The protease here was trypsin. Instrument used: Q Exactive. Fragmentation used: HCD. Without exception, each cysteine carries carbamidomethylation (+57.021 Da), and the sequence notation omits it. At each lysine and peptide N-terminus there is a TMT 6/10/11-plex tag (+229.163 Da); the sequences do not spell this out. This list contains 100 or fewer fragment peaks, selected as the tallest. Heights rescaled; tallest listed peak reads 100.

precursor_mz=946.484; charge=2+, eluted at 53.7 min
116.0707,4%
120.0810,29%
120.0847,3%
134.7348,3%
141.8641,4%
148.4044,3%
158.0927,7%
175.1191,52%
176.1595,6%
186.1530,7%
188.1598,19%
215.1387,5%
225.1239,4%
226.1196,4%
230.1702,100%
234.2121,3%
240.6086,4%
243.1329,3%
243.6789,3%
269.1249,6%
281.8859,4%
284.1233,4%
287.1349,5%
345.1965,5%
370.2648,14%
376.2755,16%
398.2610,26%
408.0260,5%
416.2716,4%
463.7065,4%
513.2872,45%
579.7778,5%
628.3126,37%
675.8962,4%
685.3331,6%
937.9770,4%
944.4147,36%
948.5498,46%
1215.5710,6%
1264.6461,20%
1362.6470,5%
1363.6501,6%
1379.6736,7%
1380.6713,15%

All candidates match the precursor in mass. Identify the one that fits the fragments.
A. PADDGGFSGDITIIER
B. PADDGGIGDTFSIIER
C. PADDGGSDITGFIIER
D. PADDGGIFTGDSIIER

C: PADDGGSDITGFIIER. Per candidate, the matched b and y ions number 8 for A, 8 for B, 11 for C and 8 for D.

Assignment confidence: secure
Ions assigned: 230.1702 -> whole tag, 175.1191 -> y1, 948.5498 -> y8, 513.2872 -> b3, 628.3126 -> b4, 944.4147 -> b8, 120.0810 -> F immonium, 398.2610 -> b2, 1264.6461 -> y12, 370.2648 -> a2, 1379.6736 -> y13, 158.0927 -> y1-NH3, 1215.5710 -> b11, 685.3331 -> b5, 1363.6501 -> b12 iso1, 215.1387 -> internal-IT, 287.1349 -> y2-NH3, 1362.6470 -> b12, 937.9770 -> precursor-NH3 2+, 225.1239 -> internal-IE-H2O, 243.1329 -> internal-IE